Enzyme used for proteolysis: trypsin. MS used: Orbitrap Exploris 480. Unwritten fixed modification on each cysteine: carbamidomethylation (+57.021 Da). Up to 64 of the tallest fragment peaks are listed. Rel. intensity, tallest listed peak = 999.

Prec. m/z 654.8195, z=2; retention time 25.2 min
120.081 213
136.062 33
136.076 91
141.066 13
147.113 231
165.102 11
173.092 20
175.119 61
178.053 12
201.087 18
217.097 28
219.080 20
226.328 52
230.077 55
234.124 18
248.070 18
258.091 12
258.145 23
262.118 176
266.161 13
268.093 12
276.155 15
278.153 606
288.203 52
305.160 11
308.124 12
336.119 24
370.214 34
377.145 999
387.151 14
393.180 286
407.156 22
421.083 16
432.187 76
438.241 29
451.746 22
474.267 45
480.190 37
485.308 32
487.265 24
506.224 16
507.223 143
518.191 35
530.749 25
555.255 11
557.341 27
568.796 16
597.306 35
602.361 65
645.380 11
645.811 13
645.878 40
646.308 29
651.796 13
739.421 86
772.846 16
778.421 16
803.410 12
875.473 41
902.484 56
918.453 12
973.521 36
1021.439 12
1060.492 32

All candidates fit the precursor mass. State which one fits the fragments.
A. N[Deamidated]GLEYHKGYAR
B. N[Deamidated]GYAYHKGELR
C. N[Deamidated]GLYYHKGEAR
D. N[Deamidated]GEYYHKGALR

B

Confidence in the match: 0.99
Explained peaks: [(175.119, "y1"), (288.203, "y2"), (474.267, "y4"), (602.361, "y5"), (739.421, "y6"), (370.214, "y6^2"), (902.484, "y7"), (451.746, "y7^2"), (973.521, "y8"), (487.265, "y8^2"), (568.796, "y9^2"), (597.306, "y10^2"), (336.119, "b3"), (407.156, "b4"), (1021.439, "b9"), (308.124, "a3"), (645.811, "precursor-H2O^2"), (646.308, "precursor-NH3^2"), (136.076, "imm Y")]